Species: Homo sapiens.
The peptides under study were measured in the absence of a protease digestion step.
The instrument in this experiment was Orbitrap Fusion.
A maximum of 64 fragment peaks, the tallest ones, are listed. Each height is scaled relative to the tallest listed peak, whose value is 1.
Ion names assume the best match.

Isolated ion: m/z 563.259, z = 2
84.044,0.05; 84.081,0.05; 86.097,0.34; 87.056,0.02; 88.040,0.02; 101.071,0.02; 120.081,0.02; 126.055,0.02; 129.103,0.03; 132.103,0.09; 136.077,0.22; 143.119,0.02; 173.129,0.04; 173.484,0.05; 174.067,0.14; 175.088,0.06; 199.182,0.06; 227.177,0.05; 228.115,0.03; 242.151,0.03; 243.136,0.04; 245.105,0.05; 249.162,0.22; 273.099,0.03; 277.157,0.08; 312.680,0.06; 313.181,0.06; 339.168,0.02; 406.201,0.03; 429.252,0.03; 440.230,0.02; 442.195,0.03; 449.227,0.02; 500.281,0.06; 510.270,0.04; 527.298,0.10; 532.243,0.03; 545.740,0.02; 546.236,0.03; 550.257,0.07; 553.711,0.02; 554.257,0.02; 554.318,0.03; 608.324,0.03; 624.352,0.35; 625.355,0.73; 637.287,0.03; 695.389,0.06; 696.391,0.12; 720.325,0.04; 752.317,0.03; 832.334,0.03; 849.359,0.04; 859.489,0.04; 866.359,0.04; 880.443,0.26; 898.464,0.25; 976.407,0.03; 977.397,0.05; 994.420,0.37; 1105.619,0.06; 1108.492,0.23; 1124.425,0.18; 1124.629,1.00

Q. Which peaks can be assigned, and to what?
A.
132.103 → y1 +L
720.325 → y7
849.359 → y8 +E
277.157 → b2 +YL
406.201 → b3 +E
550.257 → b5 +GS
637.287 → b6 +S
752.317 → b7 +D
866.359 → b8 +N
994.420 → b9 +Q
242.151 → y2-H2O
243.136 → y2-NH3
832.334 → y8-NH3
532.243 → b5-H2O
976.407 → b9-H2O
977.397 → b9-NH3
249.162 → a2
554.257 → precursor-H2O++
84.044 → E-H2O immonium
86.097 → L/I immonium
87.056 → N immonium
88.040 → D immonium
101.071 → Q immonium
136.077 → Y immonium

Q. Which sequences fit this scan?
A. YLEGSSDNQL (prob. 0.99)

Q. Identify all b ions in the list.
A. b2, b3, b5, b6, b7, b8 and b9.